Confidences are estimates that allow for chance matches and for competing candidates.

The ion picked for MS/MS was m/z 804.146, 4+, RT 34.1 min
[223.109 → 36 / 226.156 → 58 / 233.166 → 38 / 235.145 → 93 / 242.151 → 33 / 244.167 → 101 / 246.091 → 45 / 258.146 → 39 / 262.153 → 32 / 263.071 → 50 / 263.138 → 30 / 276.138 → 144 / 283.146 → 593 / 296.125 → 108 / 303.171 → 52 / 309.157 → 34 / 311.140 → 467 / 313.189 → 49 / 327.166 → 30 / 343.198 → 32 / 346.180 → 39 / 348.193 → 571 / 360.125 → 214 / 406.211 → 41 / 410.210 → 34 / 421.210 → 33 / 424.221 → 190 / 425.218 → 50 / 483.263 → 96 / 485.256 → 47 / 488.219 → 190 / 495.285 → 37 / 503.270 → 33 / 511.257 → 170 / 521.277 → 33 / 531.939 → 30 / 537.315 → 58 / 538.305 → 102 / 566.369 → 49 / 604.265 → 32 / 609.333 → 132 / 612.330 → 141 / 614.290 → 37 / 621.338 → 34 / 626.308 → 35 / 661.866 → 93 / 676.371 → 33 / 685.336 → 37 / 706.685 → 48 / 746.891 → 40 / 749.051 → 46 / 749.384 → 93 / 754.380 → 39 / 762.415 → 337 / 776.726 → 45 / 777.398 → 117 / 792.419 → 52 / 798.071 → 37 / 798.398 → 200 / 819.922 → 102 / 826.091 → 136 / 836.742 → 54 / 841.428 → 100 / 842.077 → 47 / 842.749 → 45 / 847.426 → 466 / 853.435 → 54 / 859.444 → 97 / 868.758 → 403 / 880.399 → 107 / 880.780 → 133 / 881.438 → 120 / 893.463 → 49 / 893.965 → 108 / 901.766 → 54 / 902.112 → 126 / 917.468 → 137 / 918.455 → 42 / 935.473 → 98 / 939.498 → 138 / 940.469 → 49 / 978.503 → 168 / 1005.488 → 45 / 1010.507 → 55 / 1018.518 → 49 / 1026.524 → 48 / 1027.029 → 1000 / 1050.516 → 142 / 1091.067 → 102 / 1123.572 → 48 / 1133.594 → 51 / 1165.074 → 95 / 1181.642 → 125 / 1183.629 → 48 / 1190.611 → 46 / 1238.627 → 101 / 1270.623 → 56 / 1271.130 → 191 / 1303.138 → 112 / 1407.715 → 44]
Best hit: SIFYVPDM[Oxidation]KPSM[Oxidation]FDVSRELGSSVALYSR 0.99
Mods: oxidation on M8 and oxidation on M12 | Chemical formula: C143H221N35O45S2 | Calculated mass: 3212.5522 Da | Explained intensity: 33% | Bond coverage: 15 of 27 | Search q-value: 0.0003 | From protein: Heat shock protein 75 kDa, mitochondrial (TRAP1, Q12931) | Precursor neutral mass: 3212.555 Da | Order not shown by the fragments: S1-F3, P6-D7, K9-P10, S11-M12, V15-R17, E18-L19, G20-V23, S27-R28
Interpreted peaks: 258.146 -> internal LGS, 262.153 -> y2, 313.189 -> internal KPS, 348.193 -> b3, 360.125 -> internal PDM[Oxidation], 410.210 -> internal FYV, 425.218 -> y3, 483.263 -> a4, 488.219 -> internal PDM[Oxidation]K, 511.257 -> b4, 521.277 -> y4-NH3, 538.305 -> y4, 609.333 -> y5, 749.051 -> y20³⁺, 749.384 -> y20³⁺ M+1, 762.415 -> y14²⁺, 798.071 -> y21³⁺, 819.922 -> y15²⁺, 868.758 -> y23³⁺, 893.463 -> y16²⁺, 901.766 -> y24³⁺, 939.498 -> y9, 978.503 -> y18-CH4SO²⁺, 1010.507 -> y18²⁺, 1050.516 -> y19-NH3²⁺, 1181.642 -> y11, 1303.138 -> b23²⁺, 1407.715 -> y13-NH3

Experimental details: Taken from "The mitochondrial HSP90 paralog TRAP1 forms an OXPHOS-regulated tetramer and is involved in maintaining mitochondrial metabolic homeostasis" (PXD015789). Source organism: Homo sapiens. The digesting enzyme was trypsin. MS2 spectra: HCD, acquired on Q Exactive.